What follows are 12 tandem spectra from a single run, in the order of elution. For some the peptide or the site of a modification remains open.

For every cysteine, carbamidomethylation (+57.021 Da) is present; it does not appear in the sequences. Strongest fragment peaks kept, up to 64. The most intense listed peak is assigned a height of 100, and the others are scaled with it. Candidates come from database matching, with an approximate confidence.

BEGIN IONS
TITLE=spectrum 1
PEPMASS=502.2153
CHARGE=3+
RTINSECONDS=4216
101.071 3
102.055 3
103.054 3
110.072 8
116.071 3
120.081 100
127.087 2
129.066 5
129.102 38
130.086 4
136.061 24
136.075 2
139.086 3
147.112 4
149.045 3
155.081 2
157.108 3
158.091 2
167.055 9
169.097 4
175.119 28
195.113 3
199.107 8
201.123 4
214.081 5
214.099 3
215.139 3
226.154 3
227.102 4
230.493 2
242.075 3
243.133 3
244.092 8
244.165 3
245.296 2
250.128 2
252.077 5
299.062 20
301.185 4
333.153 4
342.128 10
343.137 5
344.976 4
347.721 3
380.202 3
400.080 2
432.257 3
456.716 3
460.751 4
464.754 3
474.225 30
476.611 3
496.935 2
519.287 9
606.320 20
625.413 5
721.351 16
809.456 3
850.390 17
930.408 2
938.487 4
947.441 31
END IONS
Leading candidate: VS(ph)GSFPEDSSKER
Conf.: 80%
Other candidates: VSGS(ph)FPEDSSKER 15%
Measured neutral mass: 1503.624 Da
Labelled peaks for the leading candidate:
102.06  Imm-E
120.08  Imm-F
157.11  y1-H2O
158.09  y1-NH3
169.10  b2-H3PO4
175.12  y1
199.11  internal-PE-CO
227.10  internal-PE
342.13  internal-PED
432.26  y3
474.23  y8++
519.29  y4
606.32  y5
721.35  y6
850.39  y7
930.41  y8-NH3
947.44  y8

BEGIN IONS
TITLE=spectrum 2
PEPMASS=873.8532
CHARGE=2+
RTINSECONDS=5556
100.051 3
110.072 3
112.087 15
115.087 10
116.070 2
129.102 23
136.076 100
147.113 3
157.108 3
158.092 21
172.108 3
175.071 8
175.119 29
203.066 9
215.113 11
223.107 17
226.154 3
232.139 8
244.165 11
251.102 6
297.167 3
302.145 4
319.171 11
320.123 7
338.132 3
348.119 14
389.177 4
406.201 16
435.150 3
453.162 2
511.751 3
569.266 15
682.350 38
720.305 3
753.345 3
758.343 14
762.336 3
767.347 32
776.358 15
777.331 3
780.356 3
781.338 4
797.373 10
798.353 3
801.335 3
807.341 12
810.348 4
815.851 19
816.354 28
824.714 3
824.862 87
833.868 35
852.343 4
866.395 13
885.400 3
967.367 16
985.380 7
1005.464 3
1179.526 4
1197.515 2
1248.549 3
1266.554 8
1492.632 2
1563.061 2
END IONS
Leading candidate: DSYSSSRS(ph)DLYSSGR
Conf.: 95%
Mods: phosphorylation on S8 | Formula: C67H104N21O32P | Measured neutral mass: 1745.692 Da
Labelled peaks:
112.09  Imm-R-NH3
136.08  Imm-Y
157.11  y1-H2O
158.09  y1-NH3
175.07  a2
175.12  y1
203.07  b2
215.11  y2-NH3
223.11  internal-SY-CO
232.14  y2
251.10  internal-SY
302.15  y3-NH3
319.17  y3
338.13  a3
348.12  b3-H2O
389.18  y4-NH3
406.20  y4
435.15  b4-H2O
453.16  b4
511.75  y9-H3PO4++
569.27  y5
682.35  y6
767.35  y14-H3PO4++
780.36  y7-NH3
797.37  y7
807.34  y14-H2O++
824.86  parent-H3PO4++
852.34  b8-H3PO4
866.40  y8-H3PO4
967.37  b9-H3PO4

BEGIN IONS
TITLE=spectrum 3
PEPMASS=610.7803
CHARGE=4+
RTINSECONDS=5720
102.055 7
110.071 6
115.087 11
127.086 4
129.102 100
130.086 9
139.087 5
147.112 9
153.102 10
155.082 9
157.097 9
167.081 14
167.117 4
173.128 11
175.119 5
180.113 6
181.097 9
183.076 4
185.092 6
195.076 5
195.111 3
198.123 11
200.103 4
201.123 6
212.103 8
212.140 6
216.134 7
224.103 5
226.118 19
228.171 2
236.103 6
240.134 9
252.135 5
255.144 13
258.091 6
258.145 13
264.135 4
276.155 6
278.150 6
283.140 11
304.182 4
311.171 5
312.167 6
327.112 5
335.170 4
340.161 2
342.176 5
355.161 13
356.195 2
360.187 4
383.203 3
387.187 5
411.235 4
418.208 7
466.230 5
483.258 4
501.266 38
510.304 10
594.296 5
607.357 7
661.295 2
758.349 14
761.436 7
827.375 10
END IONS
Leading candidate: VKAQT(ph)PPGPSLSGSKS(ph)PCPQEK
Conf.: 70%
Other candidates: VKAQT(ph)PPGPSLS(ph)GSKSPCPQEK 5%; VKAQT(ph)PPGPS(ph)LSGSKSPCPQEK 5%; VKAQT(ph)PPGPSLSGS(ph)KSPCPQEK 5%
Measured neutral mass: 2439.092 Da
Labelled peaks for the leading candidate:
102.06  Imm-E
129.10  y1-H2O
130.09  y1-NH3
147.11  y1
228.17  b2
252.14  internal-PPG
258.15  y2-H2O
276.16  y2
304.18  b6-H3PO4++
355.16  internal-PQE
360.19  internal-SGSK
387.19  y3-NH3
483.26  y4-H2O
501.27  y4
510.30  b5-H3PO4
607.36  b6-H3PO4
661.30  y5
758.35  y6
761.44  b8-H3PO4
827.38  y7-H3PO4

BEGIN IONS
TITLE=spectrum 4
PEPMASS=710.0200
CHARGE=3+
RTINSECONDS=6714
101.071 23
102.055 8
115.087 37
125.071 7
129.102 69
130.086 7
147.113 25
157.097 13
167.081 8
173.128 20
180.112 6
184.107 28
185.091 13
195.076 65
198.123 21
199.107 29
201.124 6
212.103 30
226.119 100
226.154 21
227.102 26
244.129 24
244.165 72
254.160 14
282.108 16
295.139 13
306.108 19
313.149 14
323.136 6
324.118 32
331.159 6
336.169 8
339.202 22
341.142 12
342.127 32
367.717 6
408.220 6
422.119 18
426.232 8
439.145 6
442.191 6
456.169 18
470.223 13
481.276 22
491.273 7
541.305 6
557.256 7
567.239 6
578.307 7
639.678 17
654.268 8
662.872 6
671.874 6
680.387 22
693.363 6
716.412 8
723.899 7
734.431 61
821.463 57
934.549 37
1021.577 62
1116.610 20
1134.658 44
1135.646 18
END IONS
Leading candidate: NPEDKSPQLSLSPRPAS(ph)PK
Conf.: 99%
Mods: phosphorylation on S17 | Formula: C88H147N26O33P | Measured neutral mass: 2127.038 Da
Labelled peaks:
101.07  Imm-Q
102.06  Imm-E
129.10  y1-H2O
130.09  y1-NH3
147.11  y1
157.10  y3-H3PO4++
167.08  internal-SP-H2O
173.13  internal-LS-CO
184.11  a2
185.09  internal-SP
195.08  b2-NH3
198.12  internal-PQ-CO
199.11  internal-PE-CO
201.12  internal-LS
212.10  b2
226.12  internal-PQ
226.15  y2-H2O
227.10  internal-PE
244.13  internal-DK
244.17  y2
254.16  internal-PR
313.15  a3
323.14  b3-H2O
324.12  b3-NH3
331.16  internal-DKS
339.20  internal-PQL
341.14  b3
342.13  internal-PED
367.72  y7-H3PO4++
426.23  internal-SPQL
439.15  b4-NH3
456.17  b4
470.22  internal-PEDK
481.28  y5-H3PO4
557.26  internal-PEDKS
567.24  b5-NH3
654.27  b6-NH3
680.39  y13-H3PO4++
723.90  y14-H3PO4++
734.43  y7-H3PO4
821.46  y8-H3PO4
934.55  y9-H3PO4
1021.58  y10-H3PO4
1134.66  y11-H3PO4

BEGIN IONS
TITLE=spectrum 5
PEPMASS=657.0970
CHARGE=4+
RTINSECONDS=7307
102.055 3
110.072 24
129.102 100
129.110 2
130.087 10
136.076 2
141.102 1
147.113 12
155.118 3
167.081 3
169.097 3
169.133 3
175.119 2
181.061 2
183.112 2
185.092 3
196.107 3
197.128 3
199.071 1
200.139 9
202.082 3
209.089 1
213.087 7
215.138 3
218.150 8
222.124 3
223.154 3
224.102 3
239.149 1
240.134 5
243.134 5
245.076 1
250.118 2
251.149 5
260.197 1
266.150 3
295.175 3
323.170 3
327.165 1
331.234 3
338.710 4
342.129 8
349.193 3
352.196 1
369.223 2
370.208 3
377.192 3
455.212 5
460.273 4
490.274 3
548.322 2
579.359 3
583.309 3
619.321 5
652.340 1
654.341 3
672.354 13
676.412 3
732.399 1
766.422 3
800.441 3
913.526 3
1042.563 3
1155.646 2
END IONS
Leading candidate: AKTS(ph)PVKSNTPAAHLEIKPDELAK
Conf.: 45%
Other candidates: AKTSPVKSNT(ph)PAAHLEIKPDELAK 35%; AKTSPVKS(ph)NTPAAHLEIKPDELAK 10%; AKT(ph)SPVKSNTPAAHLEIKPDELAK 5%
Measured neutral mass: 2624.359 Da
Labelled peaks for the leading candidate:
102.06  Imm-E
110.07  Imm-H
129.10  y1-H2O
130.09  y1-NH3
147.11  y1
183.11  b2-NH3
200.14  b2
218.15  y2
222.12  y4-NH3++
240.13  internal-PAA
331.23  y3
342.13  internal-PDE
370.21  b4-H3PO4
377.19  internal-PAAH
455.21  internal-PDEL
460.27  y4
490.27  internal-PAAHL
654.34  y6-H2O
672.35  y6
766.42  y14++
800.44  y7
913.53  y8
1042.56  y9
1155.65  y10

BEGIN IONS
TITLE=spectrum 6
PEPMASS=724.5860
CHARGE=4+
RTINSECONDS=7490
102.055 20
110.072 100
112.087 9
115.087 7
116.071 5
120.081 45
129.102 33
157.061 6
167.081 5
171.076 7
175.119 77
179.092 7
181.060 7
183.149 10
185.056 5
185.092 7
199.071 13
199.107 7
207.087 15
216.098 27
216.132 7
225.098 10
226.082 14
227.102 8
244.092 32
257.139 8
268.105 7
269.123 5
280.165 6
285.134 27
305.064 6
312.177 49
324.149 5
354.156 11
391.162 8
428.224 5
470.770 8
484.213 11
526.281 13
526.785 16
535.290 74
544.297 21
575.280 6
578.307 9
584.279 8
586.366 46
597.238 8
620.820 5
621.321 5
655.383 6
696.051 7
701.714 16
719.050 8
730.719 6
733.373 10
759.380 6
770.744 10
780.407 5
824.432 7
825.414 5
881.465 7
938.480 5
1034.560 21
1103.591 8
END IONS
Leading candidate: NEFHS(ph)PIGLTRPSPDERES(ph)PSVKR
Conf.: 80%
Other candidates: something unlisted 20%
Measured neutral mass: 2894.315 Da
Labelled peaks:
102.06  Imm-E
110.07  Imm-H
112.09  Imm-R-NH3
120.08  Imm-F
167.08  internal-PS-H2O
175.12  y1
185.09  internal-PS
216.10  a2
226.08  b2-H2O
244.09  b2
257.14  internal-FH-CO
285.13  internal-FH
305.06  internal-HS(ph)
391.16  b3
470.77  y8-H3PO4++
535.29  y9-H3PO4++
584.28  y9++
586.37  y5
597.24  b5-H3PO4
655.38  y6-H3PO4
733.37  y13-H3PO4++

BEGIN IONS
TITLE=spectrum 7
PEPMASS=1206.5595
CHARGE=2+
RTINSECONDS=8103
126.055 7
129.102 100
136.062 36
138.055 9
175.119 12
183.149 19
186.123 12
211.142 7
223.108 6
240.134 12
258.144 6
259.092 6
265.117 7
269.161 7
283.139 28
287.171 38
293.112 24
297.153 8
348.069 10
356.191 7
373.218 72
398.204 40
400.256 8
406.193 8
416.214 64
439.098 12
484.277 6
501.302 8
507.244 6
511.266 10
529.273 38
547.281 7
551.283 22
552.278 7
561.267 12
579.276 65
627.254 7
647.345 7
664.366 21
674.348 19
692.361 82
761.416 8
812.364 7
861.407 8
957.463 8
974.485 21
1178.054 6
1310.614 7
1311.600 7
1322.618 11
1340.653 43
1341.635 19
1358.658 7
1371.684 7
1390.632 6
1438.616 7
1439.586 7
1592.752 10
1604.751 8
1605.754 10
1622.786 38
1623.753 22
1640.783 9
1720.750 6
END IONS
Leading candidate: TGKEYIPGQPPLSQSSDSS(ph)PTR
Conf.: 80%
Other candidates: TGKEYIPGQPPLSQSSDS(ph)SPTR 5%; something unlisted 15%
Measured neutral mass: 2411.104 Da
Labelled peaks for the leading candidate:
175.12  y1
183.15  internal-IP-CO
186.12  internal-GK
211.14  internal-IP
240.13  internal-KE-H2O
258.14  internal-KE
265.12  internal-EY-CO
269.16  b3-H2O
283.14  internal-PGQ
287.17  b3
293.11  internal-EY
356.19  y3-NH3
373.22  y3
398.20  b4-H2O
416.21  b4
529.27  y5-H3PO4
551.28  a5
561.27  b5-H2O
579.28  b5
627.25  y5
664.37  a6
674.35  b6-H2O
692.36  b6
957.46  b9-NH3
974.49  b9
1340.65  y13-H3PO4
1438.62  y13
1622.79  y16-H3PO4
1720.75  y16

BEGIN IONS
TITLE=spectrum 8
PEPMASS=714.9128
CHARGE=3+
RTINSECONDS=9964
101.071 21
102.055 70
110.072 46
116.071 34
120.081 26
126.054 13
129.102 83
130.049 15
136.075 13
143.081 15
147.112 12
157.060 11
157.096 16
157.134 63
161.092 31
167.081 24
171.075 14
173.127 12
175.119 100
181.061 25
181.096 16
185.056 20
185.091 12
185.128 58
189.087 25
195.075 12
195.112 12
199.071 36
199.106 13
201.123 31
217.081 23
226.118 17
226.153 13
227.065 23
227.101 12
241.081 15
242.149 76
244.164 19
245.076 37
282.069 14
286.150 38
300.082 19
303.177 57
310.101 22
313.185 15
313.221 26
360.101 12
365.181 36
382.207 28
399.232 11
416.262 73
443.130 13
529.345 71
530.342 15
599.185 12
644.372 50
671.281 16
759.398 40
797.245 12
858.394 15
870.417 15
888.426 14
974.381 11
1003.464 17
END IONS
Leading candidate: TSS(ph)DDES(ph)EEDEDDLLQR
Conf.: 70%
Other candidates: TS(ph)SDDES(ph)EEDEDDLLQR 15%; TS(ph)S(ph)DDESEEDEDDLLQR 10%
Measured neutral mass: 2141.717 Da
Labelled peaks for the leading candidate:
101.07  Imm-Q
102.06  Imm-E
161.09  a2
171.08  b2-H2O
175.12  y1
189.09  b2
286.15  y2-NH3
303.18  y2
360.10  internal-DDE
399.23  y3-NH3
416.26  y3
529.35  y4
644.37  y5
759.40  y6
1003.46  y8

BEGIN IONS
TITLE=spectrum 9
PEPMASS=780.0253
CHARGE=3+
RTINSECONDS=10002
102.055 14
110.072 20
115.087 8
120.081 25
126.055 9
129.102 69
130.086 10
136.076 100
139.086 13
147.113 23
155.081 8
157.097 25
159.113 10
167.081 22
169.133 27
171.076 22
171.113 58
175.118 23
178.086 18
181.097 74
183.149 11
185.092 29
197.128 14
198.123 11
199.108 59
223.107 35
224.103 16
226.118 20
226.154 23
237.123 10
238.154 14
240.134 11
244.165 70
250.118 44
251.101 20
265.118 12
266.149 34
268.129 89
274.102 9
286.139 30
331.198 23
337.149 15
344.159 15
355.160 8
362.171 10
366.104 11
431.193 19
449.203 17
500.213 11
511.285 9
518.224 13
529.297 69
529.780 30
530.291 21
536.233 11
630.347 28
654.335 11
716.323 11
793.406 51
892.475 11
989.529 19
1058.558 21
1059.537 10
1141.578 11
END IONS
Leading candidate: YSPTSPTYSPTS(ph)PVYTPTSPK
Conf.: 90%
Other candidates: YSPTSPTYS(ph)PTSPVYTPTSPK 5%
Mods: phosphorylation on S12 | Formula: C103H153N22O38P | Measured neutral mass: 2337.054 Da
Labelled peaks for the leading candidate:
129.10  y1-H2O
130.09  y1-NH3
136.08  Imm-Y
147.11  y1
157.10  y3-H2O++
223.11  a2
226.15  y2-H2O
244.17  y2
251.10  b2
268.13  internal-SPT-H2O
286.14  internal-SPT
331.20  y3
344.16  internal-PTY-H2O
362.17  internal-PTY
366.10  internal-PTS(ph)
431.19  b4-H2O
449.20  b4
511.29  y5-H2O
518.22  b5-H2O
529.30  y5
529.78  y10-H3PO4++
536.23  b5
630.35  y6
716.32  b7-H2O
793.41  y7
892.48  y8
989.53  y9
1058.56  y10-H3PO4

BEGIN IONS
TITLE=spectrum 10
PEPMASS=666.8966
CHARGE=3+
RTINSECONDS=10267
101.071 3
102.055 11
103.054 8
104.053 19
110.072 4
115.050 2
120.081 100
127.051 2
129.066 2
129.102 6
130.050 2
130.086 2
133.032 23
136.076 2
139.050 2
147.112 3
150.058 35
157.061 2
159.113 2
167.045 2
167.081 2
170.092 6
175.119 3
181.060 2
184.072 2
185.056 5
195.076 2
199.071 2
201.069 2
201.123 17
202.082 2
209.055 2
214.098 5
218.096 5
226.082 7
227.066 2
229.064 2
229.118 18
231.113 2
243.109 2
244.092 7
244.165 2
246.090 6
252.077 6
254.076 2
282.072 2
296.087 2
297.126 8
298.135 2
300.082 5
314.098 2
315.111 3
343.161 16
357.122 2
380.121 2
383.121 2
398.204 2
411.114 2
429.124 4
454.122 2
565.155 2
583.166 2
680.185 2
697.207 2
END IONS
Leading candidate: VENMSSNQDGNDS(ph)DEFM
Conf.: 55%
Other candidates: VENMSS(ph)NQDGNDSDEFM 20%; VENMS(ph)SNQDGNDSDEFM 15%
Measured neutral mass: 1997.668 Da
Labelled peaks for the leading candidate:
101.07  Imm-Q
102.06  Imm-E
104.05  Imm-M
120.08  Imm-F
150.06  y1
184.07  internal-SN-H2O
201.12  a2
202.08  internal-SN
218.10  internal-NM-CO
226.08  internal-EN-H2O
229.12  b2
243.11  internal-NQ
244.09  internal-EN
246.09  internal-NM
297.13  y2
343.16  b3

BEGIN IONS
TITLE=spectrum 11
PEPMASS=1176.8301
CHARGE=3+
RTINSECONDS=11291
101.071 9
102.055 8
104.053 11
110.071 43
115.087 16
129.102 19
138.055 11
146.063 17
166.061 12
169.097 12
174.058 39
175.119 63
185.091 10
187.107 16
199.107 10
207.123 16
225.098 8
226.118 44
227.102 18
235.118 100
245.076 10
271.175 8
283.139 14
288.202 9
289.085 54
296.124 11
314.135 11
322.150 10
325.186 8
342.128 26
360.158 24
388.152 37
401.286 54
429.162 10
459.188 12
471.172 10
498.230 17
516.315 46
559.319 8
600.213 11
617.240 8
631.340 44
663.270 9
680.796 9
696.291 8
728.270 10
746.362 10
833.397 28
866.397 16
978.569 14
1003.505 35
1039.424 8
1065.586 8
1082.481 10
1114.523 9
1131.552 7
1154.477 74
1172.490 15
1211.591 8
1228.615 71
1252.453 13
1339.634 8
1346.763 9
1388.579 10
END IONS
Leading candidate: (ac)-MDVAES(ph)PERDPHSPEDEEQPQGLSDDDILR
Conf.: 80%
Other candidates: (ac)-MDVAESPERDPHS(ph)PEDEEQPQGLSDDDILR 20%
Measured neutral mass: 3527.468 Da
Labelled peaks for the leading candidate:
101.07  Imm-Q
102.06  Imm-E
104.05  Imm-M
110.07  Imm-H
146.06  a1
174.06  b1
175.12  y1
185.09  internal-SP
199.11  internal-PE-CO
207.12  internal-PH-CO
225.10  internal-HS
226.12  internal-QP
227.10  internal-PE
235.12  internal-PH
245.08  internal-ED
271.18  y2-NH3
283.14  internal-PQG
288.20  y2
289.09  b2
296.12  internal-SPE-H2O
314.14  internal-SPE
322.15  internal-PHS
342.13  internal-PED
360.16  a3
388.15  b3
401.29  y3
429.16  internal-SPED
459.19  b4
471.17  internal-PEDE
498.23  internal-PERD
516.32  y4
600.21  internal-PEDEE
631.34  y5
663.27  internal-PHSPED
728.27  internal-PEDEEQ
746.36  y6
833.40  y7
1003.51  y9
1131.55  y10
1154.48  b10-H3PO4
1211.59  y11-NH3
1228.62  y11
1252.45  b10
1388.58  b12-H3PO4

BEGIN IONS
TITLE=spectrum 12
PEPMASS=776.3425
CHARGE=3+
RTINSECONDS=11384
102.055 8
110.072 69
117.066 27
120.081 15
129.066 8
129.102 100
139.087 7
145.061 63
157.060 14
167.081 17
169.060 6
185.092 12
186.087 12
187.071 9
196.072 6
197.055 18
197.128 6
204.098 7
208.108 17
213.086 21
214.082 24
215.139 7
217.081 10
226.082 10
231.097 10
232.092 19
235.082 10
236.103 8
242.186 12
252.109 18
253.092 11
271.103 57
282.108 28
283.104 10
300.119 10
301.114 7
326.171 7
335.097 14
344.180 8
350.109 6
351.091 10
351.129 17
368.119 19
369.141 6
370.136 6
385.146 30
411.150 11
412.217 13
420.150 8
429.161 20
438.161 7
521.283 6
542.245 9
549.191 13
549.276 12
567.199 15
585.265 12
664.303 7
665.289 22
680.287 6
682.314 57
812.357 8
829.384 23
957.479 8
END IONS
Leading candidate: SGSSSPDSEIT(ph)ELKFPSINHD
Conf.: 35%
Other candidates: SGSSS(ph)PDSEITELKFPSINHD 25%; SGSSSPDS(ph)EITELKFPSINHD 15%; SGSS(ph)SPDSEITELKFPSINHD 10%; something unlisted 15%
Measured neutral mass: 2326.006 Da
Labelled peaks for the leading candidate:
102.06  Imm-E
110.07  Imm-H
117.07  a2
120.08  Imm-F
145.06  b2
167.08  internal-SP-H2O
185.09  internal-SP
204.10  a3
213.09  internal-PD
214.08  b3-H2O
217.08  internal-SE
232.09  b3
242.19  internal-LK
252.11  internal-NH
253.09  y2-H2O
271.10  y2
282.11  internal-SPD-H2O
300.12  internal-SPD
301.11  b4-H2O
368.12  y3-NH3
385.15  y3
412.22  internal-PSIN
429.16  internal-PDSE
542.25  internal-PDSEI
549.28  internal-PSINH
585.27  y5
664.30  y6-H2O
665.29  y6-NH3
682.31  y6
812.36  y7-NH3
829.38  y7
957.48  y8

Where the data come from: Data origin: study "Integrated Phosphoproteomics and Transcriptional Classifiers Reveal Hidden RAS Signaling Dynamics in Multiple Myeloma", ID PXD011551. The sample derives from Homo sapiens. Cells lysed in guanidine HCl, trypsin digested, desalted on C18, phosphopeptides enriched by Fe3+-IMAC; nanoLC 3.5 h gradient on C18, Q Exactive Plus, data-dependent HCD, label-free. Recorded for this sample: health: multiple myeloma; strain: MM.1S; extract: phosphopeptide enrichment (Fe3+-IMAC). The peptides result from digestion with trypsin. The instrument was Q Exactive Plus, and the fragmentation method was HCD.